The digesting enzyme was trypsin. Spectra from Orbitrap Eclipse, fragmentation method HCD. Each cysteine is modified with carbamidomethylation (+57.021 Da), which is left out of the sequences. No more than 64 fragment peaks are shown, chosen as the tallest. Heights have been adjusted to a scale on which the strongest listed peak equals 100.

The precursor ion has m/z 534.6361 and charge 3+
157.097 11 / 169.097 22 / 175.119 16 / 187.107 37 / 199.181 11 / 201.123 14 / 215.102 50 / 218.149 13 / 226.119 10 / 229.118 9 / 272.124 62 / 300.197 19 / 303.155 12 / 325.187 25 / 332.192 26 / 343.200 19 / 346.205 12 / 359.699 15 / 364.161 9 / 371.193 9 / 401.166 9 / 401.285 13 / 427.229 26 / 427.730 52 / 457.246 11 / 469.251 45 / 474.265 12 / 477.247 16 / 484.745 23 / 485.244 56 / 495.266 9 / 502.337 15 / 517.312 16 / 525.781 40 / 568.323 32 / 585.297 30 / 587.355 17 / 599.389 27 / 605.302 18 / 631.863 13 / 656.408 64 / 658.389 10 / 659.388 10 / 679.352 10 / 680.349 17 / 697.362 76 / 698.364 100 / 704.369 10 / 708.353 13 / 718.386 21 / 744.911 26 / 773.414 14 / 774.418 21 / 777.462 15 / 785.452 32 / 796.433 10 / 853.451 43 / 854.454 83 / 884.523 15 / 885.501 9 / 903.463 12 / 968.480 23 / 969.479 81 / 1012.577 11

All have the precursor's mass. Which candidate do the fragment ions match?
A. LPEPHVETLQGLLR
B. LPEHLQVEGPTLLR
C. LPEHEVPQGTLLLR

Pick B, LPEHLQVEGPTLLR. Looking at matched b and y ions, we get 5 for A, 14 for B and 5 for C.

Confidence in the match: 99%
Matched peaks:
| m/z | ion |
|---|---|
| 175.119 | y1 |
| 300.197 | y5 2+ |
| 359.699 | b6 2+ |
| 401.285 | y3 |
| 477.247 | b4 |
| 502.337 | y4 |
| 599.389 | y5 |
| 631.863 | y11 2+ |
| 656.408 | y6 |
| 718.386 | b6 |
| 744.911 | y13 2+ |
| 785.452 | y7 |
| 884.523 | y8 |
| 1012.577 | y9 |
Another precursor seems to contribute: NKLNDLEDALQQAK [z=3] - y2 218.149, y4 474.265, b5 585.297, y5 587.355, y6 658.389, y7 773.414